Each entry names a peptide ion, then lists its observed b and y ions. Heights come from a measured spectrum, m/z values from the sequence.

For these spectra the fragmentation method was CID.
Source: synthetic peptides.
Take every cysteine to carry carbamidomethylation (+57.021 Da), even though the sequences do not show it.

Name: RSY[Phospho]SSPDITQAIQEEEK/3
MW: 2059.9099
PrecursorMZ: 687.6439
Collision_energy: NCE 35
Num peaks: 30
276.155 3 y2
388.195 1 y6²⁺
405.198 6 y3
437.161 2 b7²⁺
487.743 6 y8²⁺
493.703 12 b8²⁺
534.241 19 y4
538.267 6 y9²⁺
544.226 26 b9²⁺
574.202 2 b4
594.809 3 y10²⁺
608.256 14 b10²⁺
643.774 100 b11²⁺
652.322 2 y11²⁺
661.234 8 b5
662.299 28 y5
700.316 20 b12²⁺
758.287 2 b6
764.346 28 b13²⁺
775.383 29 y6
828.867 11 b14²⁺
846.420 24 y7
873.314 9 b7
893.388 15 b15²⁺
957.909 29 b16²⁺
974.479 9 y8
986.398 16 b8
1075.527 4 y9
1087.446 3 b9
1286.541 2 b11

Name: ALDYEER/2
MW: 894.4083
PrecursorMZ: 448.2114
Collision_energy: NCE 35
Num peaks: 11
185.128 22 b2
300.155 12 b3
304.162 4 y2
356.151 2 y5²⁺
412.693 4 y6²⁺
433.204 7 y3
463.219 2 b4
592.261 3 b5
596.267 18 y4
711.294 100 y5
721.304 1 b6

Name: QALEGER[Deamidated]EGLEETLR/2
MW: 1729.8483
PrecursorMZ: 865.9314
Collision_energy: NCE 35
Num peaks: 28
288.203 5 y2
313.187 6 b3
389.251 18 y3
442.230 8 b4
499.251 2 b5
518.293 44 y4
628.294 8 b6
645.320 4 y11²⁺
647.336 69 y5
709.842 12 y12²⁺
760.420 14 y6
766.384 32 y13²⁺
785.379 4 b7
801.902 2 y14²⁺
817.441 100 y7
914.421 12 b8
946.484 74 y8
971.443 3 b9
1084.527 8 b10
1103.569 40 y9
1213.570 10 b11
1232.612 6 y10
1289.633 48 y11
1342.612 6 b12
1418.676 17 y12
1443.660 2 b13
1531.760 6 y13
1556.744 4 b14

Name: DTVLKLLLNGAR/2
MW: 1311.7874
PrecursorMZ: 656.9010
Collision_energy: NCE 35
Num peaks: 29
217.082 6 b2
246.156 11 y2
303.178 100 y3
316.150 21 b3
322.198 2 y6²⁺
335.710 3 b6²⁺
392.252 5 b7²⁺
417.220 14 y4
429.234 25 b4
442.787 13 y8²⁺
448.794 6 b8²⁺
499.329 42 y9²⁺
505.816 3 b9²⁺
530.305 19 y5
534.327 5 b10²⁺
548.864 35 y10²⁺
557.329 11 b5
569.845 15 b11²⁺
599.388 80 y11²⁺
643.389 25 y6
756.473 4 y7
783.497 4 b7
884.568 51 y8
896.582 8 b8
997.652 35 y9
1010.624 96 b9
1067.646 8 b10
1096.720 6 y10
1138.683 31 b11

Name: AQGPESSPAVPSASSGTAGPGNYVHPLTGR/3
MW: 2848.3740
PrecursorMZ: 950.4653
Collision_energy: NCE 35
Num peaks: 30
483.220 2 b5
543.325 13 y5
570.252 3 b6
605.820 4 y11²⁺
634.331 3 y12²⁺
657.284 6 b7
669.849 1 y13²⁺
680.384 7 y6
720.373 2 y14²⁺
779.452 2 y7
792.400 1 y16²⁺
825.374 1 b9
835.916 4 y17²⁺
871.434 4 y18²⁺
914.950 2 y19²⁺
924.442 16 b10
942.516 2 y8
963.477 51 y20²⁺
1013.011 5 y21²⁺
1048.530 3 y22²⁺
1097.056 100 y23²⁺
1140.572 31 y24²⁺
1154.035 5 b25²⁺
1184.088 19 y25²⁺
1210.633 4 y11
1248.609 3 y26²⁺
1267.654 4 y12
1297.136 8 y27²⁺
1325.646 23 y28²⁺
1338.691 1 y13